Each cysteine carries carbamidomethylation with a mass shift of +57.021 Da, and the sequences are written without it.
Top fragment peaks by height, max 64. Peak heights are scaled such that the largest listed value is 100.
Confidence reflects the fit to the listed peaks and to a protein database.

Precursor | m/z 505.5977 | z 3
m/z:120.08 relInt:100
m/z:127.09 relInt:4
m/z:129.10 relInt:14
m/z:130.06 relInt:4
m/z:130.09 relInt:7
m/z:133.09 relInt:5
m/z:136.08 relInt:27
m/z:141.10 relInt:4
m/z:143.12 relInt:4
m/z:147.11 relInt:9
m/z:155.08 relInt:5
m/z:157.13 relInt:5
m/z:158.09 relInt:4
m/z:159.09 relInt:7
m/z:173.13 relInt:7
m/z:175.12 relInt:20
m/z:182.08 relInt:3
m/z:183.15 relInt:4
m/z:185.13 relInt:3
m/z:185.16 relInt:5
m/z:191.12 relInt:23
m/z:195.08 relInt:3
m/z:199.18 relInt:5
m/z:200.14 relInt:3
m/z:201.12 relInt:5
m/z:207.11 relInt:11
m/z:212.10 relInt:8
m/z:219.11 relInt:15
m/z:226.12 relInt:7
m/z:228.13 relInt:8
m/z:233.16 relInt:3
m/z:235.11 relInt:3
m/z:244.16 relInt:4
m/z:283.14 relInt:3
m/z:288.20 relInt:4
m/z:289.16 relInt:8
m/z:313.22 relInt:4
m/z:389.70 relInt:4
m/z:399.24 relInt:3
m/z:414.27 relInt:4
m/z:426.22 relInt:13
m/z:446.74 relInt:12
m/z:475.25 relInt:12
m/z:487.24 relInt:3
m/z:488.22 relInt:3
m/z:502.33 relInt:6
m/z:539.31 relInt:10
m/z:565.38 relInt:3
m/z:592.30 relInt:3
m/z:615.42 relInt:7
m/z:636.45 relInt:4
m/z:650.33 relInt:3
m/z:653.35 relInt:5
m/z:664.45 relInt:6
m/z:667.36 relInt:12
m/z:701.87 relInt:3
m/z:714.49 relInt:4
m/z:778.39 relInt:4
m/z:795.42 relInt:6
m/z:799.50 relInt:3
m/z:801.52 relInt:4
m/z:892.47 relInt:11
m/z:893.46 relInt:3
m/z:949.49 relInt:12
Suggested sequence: FALSFGPQQLHNR [high, 99%]
Chemical formula: C69H103N21O18 | Theoretical neutral mass: 1513.7790 Da | Backbone bonds with an ion: 10 of 12 | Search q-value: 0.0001 | Protein match: Cohesin subunit SA-3 (Stag3, O70576) | Taxon: Mus musculus | Stretches of unproven order: F1-A2, S4-F5
Fragment assignments: 120.08: immonium F | 191.12: a2 | 175.12: y1 | 219.11: b2 | 426.22: y3 | 949.49: y8 | 446.74: y7^2 | 475.25: y8^2 | 667.36: y5 | 892.47: y7 | 207.11: int. SF-CO | 539.31: y4 | 289.16: y2 | 226.12: int. PQ | 173.13: int. LS-CO | 795.42: y6 | 201.12: int. LS | 155.08: int. GP | 157.13: int. AL-CO | 389.70: y6-NH3^2 | 127.09: int. GP-CO | 158.09: y1-NH3 | 778.39: y6-NH3 | 235.11: int. SF | 650.33: y5-NH3 | 283.14: int. GPQ | 592.30: y10^2 | 185.13: int. AL

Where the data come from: Sample species: Mus musculus. Conditions of this sample: material: male germ cells; fraction: fraction 5. Protease: trypsin. MS/MS on Q Exactive HF, fragmentation by HCD.